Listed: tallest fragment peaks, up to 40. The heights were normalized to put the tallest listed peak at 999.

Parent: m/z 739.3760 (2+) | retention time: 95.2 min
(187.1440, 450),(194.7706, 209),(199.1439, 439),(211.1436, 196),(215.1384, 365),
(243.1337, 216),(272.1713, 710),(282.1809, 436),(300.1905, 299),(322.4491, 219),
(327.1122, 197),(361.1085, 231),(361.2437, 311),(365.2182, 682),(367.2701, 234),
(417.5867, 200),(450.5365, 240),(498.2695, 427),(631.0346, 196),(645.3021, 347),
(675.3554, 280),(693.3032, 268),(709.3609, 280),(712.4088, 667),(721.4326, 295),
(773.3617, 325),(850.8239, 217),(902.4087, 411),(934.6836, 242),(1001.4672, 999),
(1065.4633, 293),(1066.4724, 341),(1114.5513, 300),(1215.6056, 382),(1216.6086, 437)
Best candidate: VVTLYEQM[+15.9949]PEPR, very likely, 90%
Monoisotopic mass: 1476.7283 Da
Protein's organism: Chlorobaculum tepidum
Annotated peaks: 1001.4672 is y8-CH4SO, 272.1713 is y2, 199.1439 is b2, 1216.6086 is y10-CH4SO M+1, 282.1809 is b3-H2O, 498.2695 is y4, 902.4087 is y7, 1215.6056 is y10-CH4SO, 645.3021 is y5, 1066.4724 is y8 M+1, 773.3617 is y6, 1114.5513 is y9-CH4SO, 300.1905 is b3, 1065.4633 is y8, 709.3609 is y6-CH4SO

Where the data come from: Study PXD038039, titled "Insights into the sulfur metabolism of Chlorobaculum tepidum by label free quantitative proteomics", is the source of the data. Species: Chlorobaculum tepidum TLS. The protein sample was treated with trypsin for digestion. Fragmentation by HCD.